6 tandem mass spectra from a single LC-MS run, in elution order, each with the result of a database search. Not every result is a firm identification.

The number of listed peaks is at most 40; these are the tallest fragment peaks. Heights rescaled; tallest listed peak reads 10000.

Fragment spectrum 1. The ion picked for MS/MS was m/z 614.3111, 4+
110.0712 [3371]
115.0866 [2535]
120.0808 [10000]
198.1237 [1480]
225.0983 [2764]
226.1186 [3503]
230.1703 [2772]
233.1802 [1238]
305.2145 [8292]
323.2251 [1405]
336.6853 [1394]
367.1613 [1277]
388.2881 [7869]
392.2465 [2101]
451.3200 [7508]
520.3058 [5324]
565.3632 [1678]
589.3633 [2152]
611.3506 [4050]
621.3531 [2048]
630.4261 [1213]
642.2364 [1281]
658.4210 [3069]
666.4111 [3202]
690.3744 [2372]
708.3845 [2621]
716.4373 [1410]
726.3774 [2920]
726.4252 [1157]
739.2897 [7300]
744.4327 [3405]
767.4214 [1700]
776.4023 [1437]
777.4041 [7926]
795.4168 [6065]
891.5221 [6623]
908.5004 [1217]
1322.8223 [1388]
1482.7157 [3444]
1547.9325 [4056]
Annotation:
imm(H): 110.07
imm(F): 120.08
b2: 225.10
cleaved tag: 305.21
int. PPGD: 367.16
y1: 451.32
y2: 611.35
a4: 716.44
y3: 726.38
b4-H2O: 726.43
b4: 744.43
b12: 1482.72
Best hit: SHSK[TMTpro]PPGDEAGDVFDC[Carbamidomethyl]K[TMTpro] - 90%
Error: +0.4 ppm; Backbone bonds with an ion: 6 of 16; Precursor neutral mass: 2453.215 Da

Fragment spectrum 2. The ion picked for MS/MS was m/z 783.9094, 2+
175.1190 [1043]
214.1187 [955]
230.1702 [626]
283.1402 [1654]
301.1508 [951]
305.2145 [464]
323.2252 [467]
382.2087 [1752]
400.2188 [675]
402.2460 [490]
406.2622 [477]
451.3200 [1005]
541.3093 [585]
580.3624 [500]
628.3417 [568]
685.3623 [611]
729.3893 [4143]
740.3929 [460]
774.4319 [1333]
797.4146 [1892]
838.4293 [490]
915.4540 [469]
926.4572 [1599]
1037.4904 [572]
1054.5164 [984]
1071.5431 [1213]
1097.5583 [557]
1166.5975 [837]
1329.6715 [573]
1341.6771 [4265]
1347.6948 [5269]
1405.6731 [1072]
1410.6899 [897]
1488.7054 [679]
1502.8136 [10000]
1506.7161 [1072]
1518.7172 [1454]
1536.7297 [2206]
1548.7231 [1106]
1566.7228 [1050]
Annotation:
y1: 175.12
cleaved tag: 305.21
y3: 402.25
b1: 406.26
y5: 628.34
y6: 729.39
b5-CH4SO: 774.43
b5: 838.43
y8: 915.45
y10-CH4SO: 1097.56
Best hit: [TMTpro]-TM[Oxidation]VADTPENLR - 90%
Error: -0.1 ppm; Backbone bonds with an ion: 6 of 10; Protein's organism: Rattus norvegicus; Precursor neutral mass: 1565.804 Da

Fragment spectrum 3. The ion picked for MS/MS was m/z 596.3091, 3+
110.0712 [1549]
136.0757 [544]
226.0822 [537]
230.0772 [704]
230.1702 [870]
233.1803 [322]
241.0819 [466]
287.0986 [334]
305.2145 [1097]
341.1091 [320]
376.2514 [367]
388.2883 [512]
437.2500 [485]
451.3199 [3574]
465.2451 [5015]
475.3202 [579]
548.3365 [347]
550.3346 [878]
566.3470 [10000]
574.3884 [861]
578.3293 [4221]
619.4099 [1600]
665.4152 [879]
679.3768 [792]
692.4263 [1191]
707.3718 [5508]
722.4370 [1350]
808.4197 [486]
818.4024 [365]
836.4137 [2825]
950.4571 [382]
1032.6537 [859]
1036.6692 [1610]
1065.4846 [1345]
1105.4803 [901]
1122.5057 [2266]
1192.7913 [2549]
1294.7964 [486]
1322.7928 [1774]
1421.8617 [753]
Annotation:
int. NN[Deamidated]: 230.08
int. NN[Deamidated]G: 287.10
cleaved tag: 305.21
a1: 437.25
y1: 451.32
b1: 465.25
y2-H2O: 548.34
a2: 550.33
y2: 566.35
b2: 578.33
y3: 665.42
a3: 679.38
b3: 707.37
y4: 722.44
a4: 808.42
b4-H2O: 818.40
b4: 836.41
b5: 950.46
b6: 1065.48
b7-NH3: 1105.48
b7: 1122.51
Best hit: [TMTpro]-C[Carbamidomethyl]LEENN[Deamidated]GVDK[TMTpro] - 65% / [TMTpro]-C[Carbamidomethyl]IEENN[Deamidated]GVDK[TMTpro] - 35%
Mass alone cannot separate the I and L versions.
Precursor neutral mass: 1785.905 Da

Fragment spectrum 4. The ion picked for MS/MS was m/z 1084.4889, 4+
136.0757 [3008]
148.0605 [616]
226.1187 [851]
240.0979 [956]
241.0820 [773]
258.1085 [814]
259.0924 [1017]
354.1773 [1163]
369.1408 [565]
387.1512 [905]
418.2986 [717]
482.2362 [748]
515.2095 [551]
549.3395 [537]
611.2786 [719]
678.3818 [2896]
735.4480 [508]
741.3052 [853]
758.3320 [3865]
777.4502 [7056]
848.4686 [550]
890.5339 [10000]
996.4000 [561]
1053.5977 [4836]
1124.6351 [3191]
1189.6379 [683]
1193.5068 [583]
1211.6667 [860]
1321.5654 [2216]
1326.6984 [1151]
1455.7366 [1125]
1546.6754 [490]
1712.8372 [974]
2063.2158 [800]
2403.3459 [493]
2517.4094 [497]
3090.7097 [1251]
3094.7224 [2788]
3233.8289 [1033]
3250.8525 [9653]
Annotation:
imm(Y): 136.08
y1: 148.06
int. QP: 226.12
int. EQ-H2O: 240.10
int. EQ: 258.11
y2-H2O: 259.09
int. QQP: 354.18
y3-H2O: 387.15
b1: 418.30
int. QQPQ: 482.24
y4-H2O: 515.21
b2: 549.34
int. PQQQE: 611.28
b3: 678.38
y6-NH3: 741.31
y6: 758.33
b4: 777.45
b5: 890.53
b6: 1053.60
b7: 1124.64
b8: 1211.67
b9: 1326.70
b10: 1455.74
b12: 1712.84
Best hit: [TMTpro]-LMEVLYASDEQEGQTEEPEVEEQTHDQQPQQQEE - 90%
Error: +0.3 ppm; Backbone bonds with an ion: 13 of 33; Precursor neutral mass: 4333.926 Da

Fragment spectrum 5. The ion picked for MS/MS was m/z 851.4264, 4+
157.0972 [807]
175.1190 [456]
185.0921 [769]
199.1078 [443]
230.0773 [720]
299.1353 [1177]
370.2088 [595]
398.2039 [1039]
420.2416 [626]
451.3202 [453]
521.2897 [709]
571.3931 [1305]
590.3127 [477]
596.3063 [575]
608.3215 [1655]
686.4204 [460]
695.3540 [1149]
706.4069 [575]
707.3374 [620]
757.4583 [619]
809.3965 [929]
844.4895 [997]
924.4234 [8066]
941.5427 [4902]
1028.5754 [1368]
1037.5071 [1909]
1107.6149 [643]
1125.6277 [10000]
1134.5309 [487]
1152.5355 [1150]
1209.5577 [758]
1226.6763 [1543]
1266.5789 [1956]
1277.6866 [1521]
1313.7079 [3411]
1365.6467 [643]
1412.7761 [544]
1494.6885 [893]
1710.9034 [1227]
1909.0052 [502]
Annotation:
int. GV: 157.10
y1: 175.12
int. PS: 185.09
int. PT: 199.11
int. ND: 230.08
int. PSN: 299.14
int. PSNV: 398.20
b1: 420.24
b2: 521.29
y5: 571.39
b3-H2O: 590.31
int. PTPSNV: 596.31
b3: 608.32
y6: 686.42
b4: 695.35
y7: 757.46
b5: 809.40
y8: 844.49
b6: 924.42
y9: 941.54
y10: 1028.58
b7: 1037.51
y11-H2O: 1107.61
y11: 1125.63
b8-H2O: 1134.53
b8: 1152.54
b9: 1209.56
y12: 1226.68
b10: 1266.58
y13: 1313.71
b11: 1365.65
y14: 1412.78
b12: 1494.69
y17: 1710.90
y19: 1909.01
Best hit: [TMTpro]-DTSSNDIN[Deamidated]GGVEPTPSNVSTPSPSADLLGLR - 99%
Error: +0.2 ppm; Backbone bonds with an ion: 24 of 30; Protein's organism: Rattus norvegicus; Precursor neutral mass: 3401.676 Da

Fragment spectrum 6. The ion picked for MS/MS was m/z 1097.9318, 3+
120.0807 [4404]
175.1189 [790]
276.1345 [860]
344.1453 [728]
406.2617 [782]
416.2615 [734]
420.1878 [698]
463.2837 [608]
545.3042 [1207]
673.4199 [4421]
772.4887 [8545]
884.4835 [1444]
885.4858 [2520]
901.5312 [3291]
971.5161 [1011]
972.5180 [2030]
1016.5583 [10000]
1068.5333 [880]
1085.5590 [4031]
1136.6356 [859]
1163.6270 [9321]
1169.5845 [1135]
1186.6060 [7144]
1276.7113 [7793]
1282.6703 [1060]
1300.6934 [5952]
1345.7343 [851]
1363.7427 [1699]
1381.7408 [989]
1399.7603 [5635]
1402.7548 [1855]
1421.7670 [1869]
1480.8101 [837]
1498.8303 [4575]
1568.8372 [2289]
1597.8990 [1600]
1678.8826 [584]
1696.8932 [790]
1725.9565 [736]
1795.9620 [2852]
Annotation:
imm(F): 120.08
y1: 175.12
int. FQ: 276.13
int. VED: 344.15
b1: 406.26
y3: 416.26
int. SGFQ: 420.19
b2: 463.28
y4: 545.30
b4: 673.42
b5: 772.49
y7: 884.48
b6: 901.53
y8: 971.52
b7: 1016.56
y9-NH3: 1068.53
y9: 1085.56
b8: 1163.63
y10-NH3: 1169.58
y10: 1186.61
b9: 1276.71
y11-NH3: 1282.67
b10-H2O: 1345.73
b10: 1363.74
y12-NH3: 1381.74
b11-H2O: 1402.75
y13-NH3: 1480.81
Best hit: [TMTpro]-TGPLVEDFLSGFQVVVLTNSPLEEQLR - 99%
Error: +0.4 ppm; Backbone bonds with an ion: 16 of 26; Protein's organism: Rattus norvegicus; Precursor neutral mass: 3290.774 Da

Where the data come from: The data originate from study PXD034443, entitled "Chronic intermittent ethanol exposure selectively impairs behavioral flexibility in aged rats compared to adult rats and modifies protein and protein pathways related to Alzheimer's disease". The sample comes from Rattus norvegicus. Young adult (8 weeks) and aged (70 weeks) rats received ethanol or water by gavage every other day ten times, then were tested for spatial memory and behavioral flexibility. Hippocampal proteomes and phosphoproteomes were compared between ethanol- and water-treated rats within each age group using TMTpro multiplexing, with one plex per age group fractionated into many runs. The sample was digested using trypsin. What were the spectra measured on? Q Exactive HF.